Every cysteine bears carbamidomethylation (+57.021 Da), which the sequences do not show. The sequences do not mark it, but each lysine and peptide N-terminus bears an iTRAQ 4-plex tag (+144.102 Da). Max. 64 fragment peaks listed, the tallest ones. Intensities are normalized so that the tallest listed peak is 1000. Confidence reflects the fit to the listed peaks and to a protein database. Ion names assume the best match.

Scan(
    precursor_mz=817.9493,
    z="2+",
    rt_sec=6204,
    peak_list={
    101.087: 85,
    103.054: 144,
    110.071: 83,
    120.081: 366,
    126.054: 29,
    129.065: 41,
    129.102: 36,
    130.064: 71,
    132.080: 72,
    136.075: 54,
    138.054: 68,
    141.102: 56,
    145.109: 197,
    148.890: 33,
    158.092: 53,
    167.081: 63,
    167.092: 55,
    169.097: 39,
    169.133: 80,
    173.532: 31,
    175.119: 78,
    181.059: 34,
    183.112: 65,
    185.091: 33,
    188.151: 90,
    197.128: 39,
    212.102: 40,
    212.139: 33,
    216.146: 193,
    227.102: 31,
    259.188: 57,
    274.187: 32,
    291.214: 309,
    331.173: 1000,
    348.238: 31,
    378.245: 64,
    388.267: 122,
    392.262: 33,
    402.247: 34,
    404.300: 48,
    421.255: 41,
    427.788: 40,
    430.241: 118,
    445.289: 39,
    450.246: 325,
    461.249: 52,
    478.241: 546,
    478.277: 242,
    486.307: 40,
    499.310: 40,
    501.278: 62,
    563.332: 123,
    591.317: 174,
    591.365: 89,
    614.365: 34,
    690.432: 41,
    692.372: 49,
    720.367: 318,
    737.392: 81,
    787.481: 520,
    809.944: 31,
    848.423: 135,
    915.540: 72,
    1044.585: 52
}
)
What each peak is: 120.081 [immonium F], 145.109 [cleaved tag], 158.092 [y1-17], 169.133 [int PV-28], 175.119 [y1], 188.151 [a1], 197.128 [int PV], 216.146 [b1], 274.187 [y2], 331.173 [b2], 421.255 [y3], 450.246 [a3], 461.249 [y4-17], 478.241 [b3], 478.277 [y4], 591.365 [y5], 690.432 [y6], 692.372 [a5], 720.367 [b5], 787.481 [y7], 848.423 [b6], 915.540 [y8], 1044.585 [y9]
Matches:
1) ADFLEQPVLGFVR | secure
PTMs: only the fixed ones; Formula: C74[13C]3H119N18[15N]O20; Monoisotopic mass: 1633.8950 Da; Precursor error: -6.7 ppm; Backbone bonds with an ion: 12 of 12; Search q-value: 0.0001; Taxon: Homo sapiens

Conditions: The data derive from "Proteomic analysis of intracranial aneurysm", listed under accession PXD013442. Sample: Homo sapiens. The sample: material: brain vessel tissue; groups in itraq mix: control and three intracranial aneurysm subgroups (pooled). Enzyme: trypsin. Instrument and fragmentation method: LTQ Orbitrap, HCD.